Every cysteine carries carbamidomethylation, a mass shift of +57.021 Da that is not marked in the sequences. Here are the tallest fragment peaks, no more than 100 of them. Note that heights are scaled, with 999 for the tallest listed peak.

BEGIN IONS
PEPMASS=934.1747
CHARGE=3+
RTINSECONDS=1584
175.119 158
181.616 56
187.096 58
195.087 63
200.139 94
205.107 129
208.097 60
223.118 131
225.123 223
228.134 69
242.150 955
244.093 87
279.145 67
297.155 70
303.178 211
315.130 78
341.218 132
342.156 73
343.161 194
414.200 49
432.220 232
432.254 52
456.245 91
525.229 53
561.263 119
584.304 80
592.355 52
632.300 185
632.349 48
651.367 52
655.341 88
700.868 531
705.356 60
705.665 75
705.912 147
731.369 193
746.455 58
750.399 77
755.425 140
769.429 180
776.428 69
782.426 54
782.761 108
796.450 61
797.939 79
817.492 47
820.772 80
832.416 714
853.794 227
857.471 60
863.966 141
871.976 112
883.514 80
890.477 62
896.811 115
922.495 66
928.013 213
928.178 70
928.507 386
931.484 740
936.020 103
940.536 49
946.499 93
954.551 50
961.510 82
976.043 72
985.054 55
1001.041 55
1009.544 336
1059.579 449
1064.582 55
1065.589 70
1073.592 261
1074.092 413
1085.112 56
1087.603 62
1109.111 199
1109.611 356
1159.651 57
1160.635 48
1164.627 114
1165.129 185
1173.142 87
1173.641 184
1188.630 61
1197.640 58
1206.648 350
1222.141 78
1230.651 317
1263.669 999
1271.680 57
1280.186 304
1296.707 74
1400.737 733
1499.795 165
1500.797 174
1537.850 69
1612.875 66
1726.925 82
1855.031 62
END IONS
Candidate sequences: {"LQVDQAKYKNLVHGFKVTVAEEGAR": "99%"}
PTMs: none
Molecular formula: C125H202N36O37
Precursor error: -0.3 ppm
Matched intensity: 83%
Backbone bonds with an ion: 22 of 24
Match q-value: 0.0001
Source protein: Phosphate carrier protein, mitochondrial (Mpcp2, Q9XZE4)
Protein's organism: Drosophila melanogaster
Observed mass: 2799.502 Da
Assigned peaks: {"175.119": "y1", "303.178": "y3", "432.220": "y4", "561.263": "y5", "632.300": "y6", "731.369": "y7", "832.416": "y8", "931.484": "y9", "1059.579": "y10", "1206.648": "y11", "1263.669": "y12", "1400.737": "y13", "700.868": "y13²⁺", "1499.795": "y14", "750.399": "y14²⁺", "1612.875": "y15", "1726.925": "y16", "863.966": "y16²⁺", "1855.031": "y17", "928.013": "y17²⁺", "1009.544": "y18²⁺", "1073.592": "y19²⁺", "1109.111": "y20²⁺", "1173.142": "y21²⁺", "1230.651": "y22²⁺", "820.772": "y22³⁺", "1280.186": "y23²⁺", "853.794": "y23³⁺", "242.150": "b2", "341.218": "b3", "456.245": "b4", "584.304": "b5", "655.341": "b6", "946.499": "b8", "1188.630": "b10", "651.367": "b11²⁺", "1537.850": "b13", "769.429": "b13²⁺", "797.939": "b14²⁺", "985.054": "b17²⁺", "1085.112": "b19²⁺", "1064.582": "y19-H2O²⁺", "1164.627": "y21-NH3²⁺", "1222.141": "y22-NH3²⁺", "1271.680": "y23-NH3²⁺", "225.123": "b2-NH3", "976.043": "b17-H2O²⁺", "1160.635": "a10", "928.178": "parent-H2O³⁺", "928.507": "parent-NH3³⁺", "195.087": "int HG", "200.139": "int AK", "228.134": "int QV", "244.093": "int DQ", "315.130": "int DQA", "342.156": "int HGF", "343.161": "int QVD", "414.200": "int VDQA", "1074.092": "y19²⁺ M+1", "1109.611": "y20²⁺ M+1", "1165.129": "y21-NH3²⁺ M+1", "1173.641": "y21²⁺ M+1", "1500.797": "y14 M+1"}

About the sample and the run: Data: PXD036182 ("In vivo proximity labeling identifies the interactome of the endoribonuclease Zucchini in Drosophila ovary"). The sample material stems from Drosophila melanogaster. Conditions of this sample: material: ovary; genotype: transgenic Zucchini-TurboID; treatment: bait: Zucchini-TurboID; extract: streptavidin-enriched biotinylated peptides. The proteins had been digested by trypsin. Fragmentation: HCD; instrument: Orbitrap Eclipse.